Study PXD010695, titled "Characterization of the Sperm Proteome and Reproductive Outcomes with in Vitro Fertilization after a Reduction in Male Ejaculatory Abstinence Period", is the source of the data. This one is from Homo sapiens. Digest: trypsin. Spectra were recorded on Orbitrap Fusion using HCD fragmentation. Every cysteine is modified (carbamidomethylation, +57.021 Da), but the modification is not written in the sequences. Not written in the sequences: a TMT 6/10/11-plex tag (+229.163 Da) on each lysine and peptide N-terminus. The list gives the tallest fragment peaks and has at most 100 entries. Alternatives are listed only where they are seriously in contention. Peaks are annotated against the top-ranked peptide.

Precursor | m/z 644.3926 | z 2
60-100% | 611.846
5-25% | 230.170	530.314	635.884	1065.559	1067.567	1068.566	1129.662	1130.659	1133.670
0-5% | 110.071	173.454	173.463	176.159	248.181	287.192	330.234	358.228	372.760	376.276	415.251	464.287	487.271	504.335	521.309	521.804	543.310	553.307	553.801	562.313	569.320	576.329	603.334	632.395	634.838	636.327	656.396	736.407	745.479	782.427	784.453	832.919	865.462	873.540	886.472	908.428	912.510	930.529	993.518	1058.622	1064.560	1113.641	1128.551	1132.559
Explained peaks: 230.17 [cleaved tag]; 635.88 [precursor-NH3++]; 784.45 [b5]; 376.28 [y1]; 656.40 [b4]; 632.40 [y3]; 504.34 [y2]; 745.48 [y4]; 543.31 [b3]; 415.25 [b2]; 912.51 [b6]; 873.54 [y5]; 287.19 [b1]
Likeliest peptide: GQQLQQK
ID confidence: fairly confident, 90%
Could also be: n/a
PTMs: only the fixed ones
Calculated monoisotopic mass: 1286.7712 Da
Species: Homo sapiens
Neutral mass: 1286.771 Da
Order not shown by the fragments: none